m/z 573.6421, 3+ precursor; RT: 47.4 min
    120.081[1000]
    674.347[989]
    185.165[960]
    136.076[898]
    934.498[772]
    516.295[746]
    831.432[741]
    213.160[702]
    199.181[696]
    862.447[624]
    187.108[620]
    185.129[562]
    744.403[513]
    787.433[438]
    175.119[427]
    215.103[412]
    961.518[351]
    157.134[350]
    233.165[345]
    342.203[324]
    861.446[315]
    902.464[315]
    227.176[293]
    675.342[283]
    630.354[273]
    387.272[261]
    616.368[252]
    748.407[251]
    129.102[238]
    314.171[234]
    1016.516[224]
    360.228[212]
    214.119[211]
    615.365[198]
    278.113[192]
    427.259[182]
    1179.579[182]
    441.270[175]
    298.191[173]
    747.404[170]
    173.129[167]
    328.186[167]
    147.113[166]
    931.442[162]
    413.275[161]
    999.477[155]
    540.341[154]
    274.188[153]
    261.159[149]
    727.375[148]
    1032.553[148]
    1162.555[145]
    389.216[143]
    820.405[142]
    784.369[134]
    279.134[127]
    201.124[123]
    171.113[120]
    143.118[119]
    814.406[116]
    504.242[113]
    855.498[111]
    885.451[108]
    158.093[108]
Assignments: none made
Peptide call: unidentified
Neutral mass: 1717.904 Da

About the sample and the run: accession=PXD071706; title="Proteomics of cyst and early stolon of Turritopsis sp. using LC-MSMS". Conditions of this sample: organism: Turritopsis sp; material: early stolon; treatment: mechanical injury. Enzymatic digestion was performed using trypsin. The fragmentation method was HCD, and the measurements were made on LTQ Orbitrap.